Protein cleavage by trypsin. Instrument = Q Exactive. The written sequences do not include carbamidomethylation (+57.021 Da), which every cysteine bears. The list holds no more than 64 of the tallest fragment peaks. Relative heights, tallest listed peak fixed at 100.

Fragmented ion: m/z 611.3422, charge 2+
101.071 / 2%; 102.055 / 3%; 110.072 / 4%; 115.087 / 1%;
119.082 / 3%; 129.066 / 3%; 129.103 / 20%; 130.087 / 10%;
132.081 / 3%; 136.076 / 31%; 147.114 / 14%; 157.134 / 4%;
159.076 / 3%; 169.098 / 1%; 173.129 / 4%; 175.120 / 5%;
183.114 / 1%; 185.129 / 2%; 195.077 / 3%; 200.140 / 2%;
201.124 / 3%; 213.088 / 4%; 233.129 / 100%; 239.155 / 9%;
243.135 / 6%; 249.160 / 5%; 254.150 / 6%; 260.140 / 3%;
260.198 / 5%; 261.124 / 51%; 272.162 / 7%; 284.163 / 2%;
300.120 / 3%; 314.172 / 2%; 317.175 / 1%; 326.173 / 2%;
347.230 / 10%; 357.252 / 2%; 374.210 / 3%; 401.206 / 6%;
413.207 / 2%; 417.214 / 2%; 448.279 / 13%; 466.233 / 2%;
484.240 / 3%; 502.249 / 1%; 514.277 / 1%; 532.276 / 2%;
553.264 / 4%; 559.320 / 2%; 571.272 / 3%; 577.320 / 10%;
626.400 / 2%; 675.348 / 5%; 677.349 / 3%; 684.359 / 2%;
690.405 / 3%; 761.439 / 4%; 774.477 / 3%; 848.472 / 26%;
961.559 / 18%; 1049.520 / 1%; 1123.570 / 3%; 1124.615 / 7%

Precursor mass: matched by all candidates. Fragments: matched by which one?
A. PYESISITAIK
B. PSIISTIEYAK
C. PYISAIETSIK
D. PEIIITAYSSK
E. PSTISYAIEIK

It's C: PYISAIETSIK.

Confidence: 99%
Matched peaks: y1+ (147.11); y2+ (260.20); y3+ (347.23); y4+ (448.28); y5+ (577.32); y6+ (690.41); y7+ (761.44); y8+ (848.47); y9+ (961.56); y10+ (1124.62); b2+ (261.12); b3+ (374.21); b5+ (532.28); y1-H2O+ (129.10); y1-NH3+ (130.09); y5-H2O+ (559.32); a2+ (233.13); internal AI-CO (157.13); internal SA (159.08); internal IS-CO (173.13); internal IS-H2O (183.11); internal AI (185.13); internal IS (201.12); internal IE (243.14); internal ISA-H2O (254.15); internal ISA (272.16); internal AIE (314.17); internal SAIE (401.21); immonium E (102.06); immonium Y (136.08)